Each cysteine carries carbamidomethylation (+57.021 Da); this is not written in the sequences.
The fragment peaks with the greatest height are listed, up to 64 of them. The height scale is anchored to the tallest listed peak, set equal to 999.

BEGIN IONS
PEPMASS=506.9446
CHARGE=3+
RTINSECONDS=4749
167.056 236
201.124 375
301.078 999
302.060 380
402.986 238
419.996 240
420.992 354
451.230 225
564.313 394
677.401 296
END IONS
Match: DLESQLGVLLFER (0.90)
Mass error: +2.0 ppm
Bonds covered: 3 of 12
Protein's organism: Brucella abortus
Order not fixed by the main ion series: D1-V8, F11-R13
Annotated peaks:
- y3, 451.230
- y4, 564.313
- y5, 677.401
- a2, 201.124

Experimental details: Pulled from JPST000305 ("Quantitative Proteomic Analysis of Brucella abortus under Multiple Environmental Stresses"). The material is from Brucella abortus. Conditions of this sample: strain: 104-M; material: cells. The digestion used trypsin. Recorded on Q Exactive.